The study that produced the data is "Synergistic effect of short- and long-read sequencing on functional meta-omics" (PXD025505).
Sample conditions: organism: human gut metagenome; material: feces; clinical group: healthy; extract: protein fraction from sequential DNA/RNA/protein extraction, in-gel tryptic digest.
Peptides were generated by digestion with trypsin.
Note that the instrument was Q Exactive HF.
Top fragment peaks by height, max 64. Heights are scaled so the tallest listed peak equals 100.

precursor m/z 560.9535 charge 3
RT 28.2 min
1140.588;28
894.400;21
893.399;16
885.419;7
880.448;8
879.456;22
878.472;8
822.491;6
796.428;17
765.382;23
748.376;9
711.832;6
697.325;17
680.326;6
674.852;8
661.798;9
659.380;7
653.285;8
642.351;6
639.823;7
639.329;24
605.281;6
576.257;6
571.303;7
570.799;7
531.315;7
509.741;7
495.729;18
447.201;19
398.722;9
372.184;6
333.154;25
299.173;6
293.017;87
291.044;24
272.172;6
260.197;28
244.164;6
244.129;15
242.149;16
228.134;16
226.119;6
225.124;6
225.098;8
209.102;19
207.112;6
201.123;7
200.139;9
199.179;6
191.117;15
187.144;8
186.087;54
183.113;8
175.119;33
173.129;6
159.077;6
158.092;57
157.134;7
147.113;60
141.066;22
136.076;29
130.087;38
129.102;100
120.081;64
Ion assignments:
147.113 y1
260.197 y2
531.315 y5
659.380 y6
796.428 y7
398.722 y7++
1140.588 y11
570.799 y11++
639.329 y12++
674.852 y13++
748.376 y14++
186.087 b2
333.154 b3
885.419 b9
661.798 b13++
129.102 y1-H2O
130.087 y1-NH3
642.351 y6-NH3
653.285 b13-NH3++
158.092 a2
209.102 int AH
225.098 int HS
120.081 imm. F
571.303 y11++ isotope
Top hit: NAFAHSSGIHQDGVLK
Estimated confidence: confident
Mods: none; Chemical formula: C73H113N23O23; Share of listed intensity explained: 52%